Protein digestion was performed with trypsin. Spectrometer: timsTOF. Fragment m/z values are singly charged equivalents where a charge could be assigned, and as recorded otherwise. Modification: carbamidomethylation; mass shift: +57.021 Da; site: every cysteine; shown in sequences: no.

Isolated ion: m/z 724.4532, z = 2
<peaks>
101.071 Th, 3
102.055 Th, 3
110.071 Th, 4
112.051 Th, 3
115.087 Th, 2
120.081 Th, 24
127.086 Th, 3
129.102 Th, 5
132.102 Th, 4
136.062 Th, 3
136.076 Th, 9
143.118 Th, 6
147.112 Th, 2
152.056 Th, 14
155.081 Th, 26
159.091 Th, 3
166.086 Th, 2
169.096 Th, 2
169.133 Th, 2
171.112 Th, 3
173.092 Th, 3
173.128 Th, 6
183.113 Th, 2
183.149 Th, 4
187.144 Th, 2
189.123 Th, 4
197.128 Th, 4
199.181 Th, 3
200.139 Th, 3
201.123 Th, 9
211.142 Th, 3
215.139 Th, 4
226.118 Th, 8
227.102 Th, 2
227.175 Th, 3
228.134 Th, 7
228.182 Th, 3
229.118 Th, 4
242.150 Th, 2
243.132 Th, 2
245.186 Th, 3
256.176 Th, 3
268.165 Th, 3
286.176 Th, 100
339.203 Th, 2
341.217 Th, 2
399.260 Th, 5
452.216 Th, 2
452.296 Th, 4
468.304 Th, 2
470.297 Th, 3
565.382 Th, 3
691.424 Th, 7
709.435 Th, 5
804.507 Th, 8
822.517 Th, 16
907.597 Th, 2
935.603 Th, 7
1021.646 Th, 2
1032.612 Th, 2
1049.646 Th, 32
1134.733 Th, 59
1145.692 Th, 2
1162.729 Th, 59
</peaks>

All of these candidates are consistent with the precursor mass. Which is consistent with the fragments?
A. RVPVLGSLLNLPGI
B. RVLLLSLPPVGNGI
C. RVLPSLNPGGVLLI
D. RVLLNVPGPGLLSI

A

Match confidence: 99%
Matched peaks: 127.086 int PG-CO, 132.102 y1, 155.081 int PG, 169.133 int VP-CO, 171.112 y2-H2O, 173.128 int SL-CO, 183.113 int SL-H2O, 183.149 int LP-CO, 189.123 y2, 197.128 int VP, 199.181 int LL-CO, 200.139 int LN-CO, 201.123 int SL, 211.142 int LP, 227.175 int LL, 228.134 int LN, 228.182 a2, 256.176 b2, 268.165 y3-H2O, 286.176 y3, 341.217 int LLN, 399.260 y4, 452.296 b4, 468.304 b9^2+, 565.382 b5, 691.424 b7-H2O, 709.435 b7, 804.507 b8-H2O, 822.517 b8, 935.603 b9, 1021.646 a10, 1032.612 b10-NH3, 1049.646 b10, 1134.733 a11, 1145.692 b11-NH3, 1162.729 b11